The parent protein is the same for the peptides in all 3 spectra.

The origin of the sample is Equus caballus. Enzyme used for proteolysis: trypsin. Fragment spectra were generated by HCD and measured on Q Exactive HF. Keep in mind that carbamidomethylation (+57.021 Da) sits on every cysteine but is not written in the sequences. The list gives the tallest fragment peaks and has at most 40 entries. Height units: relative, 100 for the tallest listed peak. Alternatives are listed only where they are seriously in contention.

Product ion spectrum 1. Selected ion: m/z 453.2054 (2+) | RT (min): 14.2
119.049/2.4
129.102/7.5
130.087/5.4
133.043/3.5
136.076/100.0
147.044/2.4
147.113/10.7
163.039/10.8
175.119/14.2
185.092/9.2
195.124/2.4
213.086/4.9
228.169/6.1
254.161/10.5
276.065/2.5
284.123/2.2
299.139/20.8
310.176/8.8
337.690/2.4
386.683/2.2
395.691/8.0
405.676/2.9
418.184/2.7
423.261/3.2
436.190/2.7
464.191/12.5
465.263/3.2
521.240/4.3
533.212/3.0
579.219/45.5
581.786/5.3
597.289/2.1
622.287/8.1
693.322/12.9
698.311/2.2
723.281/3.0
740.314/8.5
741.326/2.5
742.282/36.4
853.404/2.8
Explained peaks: y1 +K (147.113), y4 +DQM (521.240), y5 +T (622.287), y6 +A (693.322), y7 2+ +P (395.691), b2 +DP (213.086), b3 +A (284.123), y1-H2O (129.102), y1-NH3 (130.087), y7-H2O 2+ (386.683), a2 (185.092)
First choice: DPATDQMK
Conf.: secure, 99%

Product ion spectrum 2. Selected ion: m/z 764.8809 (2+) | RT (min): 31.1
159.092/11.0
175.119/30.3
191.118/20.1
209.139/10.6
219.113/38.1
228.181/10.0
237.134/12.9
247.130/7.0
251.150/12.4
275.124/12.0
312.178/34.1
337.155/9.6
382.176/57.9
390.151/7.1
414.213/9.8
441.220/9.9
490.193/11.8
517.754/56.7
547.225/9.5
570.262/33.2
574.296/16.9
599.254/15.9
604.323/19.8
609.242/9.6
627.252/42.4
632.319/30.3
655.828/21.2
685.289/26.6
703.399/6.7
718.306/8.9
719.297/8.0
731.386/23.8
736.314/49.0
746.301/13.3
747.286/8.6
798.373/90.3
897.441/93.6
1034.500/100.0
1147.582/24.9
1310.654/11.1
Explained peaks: y1 +R (175.119), y2 +H (312.178), y3 +E (441.220), y4 +E (570.262), y5 +D (685.289), y6 +L (798.373), y7 +V (897.441), y8 +H (1034.500), y8 2+ (517.754), y9 +L (1147.582), y9 2+ (574.296), y10 +Y (1310.654), y10 2+ (655.828), b2 +AF (219.113), b3 +Y (382.176), b5 +LH (632.319), b6 +V (731.386), a2 (191.118), a5 (604.323), int. HV-CO (209.139), int. HV (237.134), int. LH (251.150), int. YLH (414.213)
First choice: AFYLHVLDEEHR
Conf.: secure, 99%

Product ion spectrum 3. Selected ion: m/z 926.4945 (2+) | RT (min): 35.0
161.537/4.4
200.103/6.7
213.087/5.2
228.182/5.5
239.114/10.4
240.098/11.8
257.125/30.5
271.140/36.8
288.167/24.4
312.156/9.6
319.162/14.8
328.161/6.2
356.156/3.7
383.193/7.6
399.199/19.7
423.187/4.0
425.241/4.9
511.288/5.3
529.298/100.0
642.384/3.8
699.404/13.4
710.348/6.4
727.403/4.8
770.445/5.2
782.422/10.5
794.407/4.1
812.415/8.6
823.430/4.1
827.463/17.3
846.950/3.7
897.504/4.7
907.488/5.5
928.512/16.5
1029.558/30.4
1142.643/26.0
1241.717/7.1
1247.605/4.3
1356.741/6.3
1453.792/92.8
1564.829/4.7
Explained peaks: y3 +GDK (319.162), y5 +PI (529.298), y6 +I (642.384), y7 +G (699.404), y8 +A (770.445), y9 +G (827.463), y10 +T (928.512), y11 +T (1029.558), y12 +L (1142.643), y13 +V (1241.717), y14 +D (1356.741), y15 +P (1453.792), y15 2+ (727.403), b3 +AAQ (271.140), b4 +Q (399.199), b7 +PDV (710.348), b8 +L (823.430), y5-H2O (511.288), y16-NH3 (1564.829), y16-H2O 2+ (782.422), y17-NH3 2+ (846.950), int. AQ (200.103), int. PD (213.087), int. QQ (257.125), int. PDV (312.156), int. AQQ (328.161), int. PIGD (383.193), int. PDVL (425.241)
First choice: AAQQPDVLTTGAGIPIGDK
Conf.: secure, 99%

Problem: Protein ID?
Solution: Catalase (CAT, F7D854).

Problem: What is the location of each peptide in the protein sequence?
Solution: DPATDQMK (42-49), AAQQPDVLTTGAGIPIGDK (56-74), AFYLHVLDEEHR (481-492).

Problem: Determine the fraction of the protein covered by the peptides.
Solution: Coverage by residue: 39 of 563 (7%).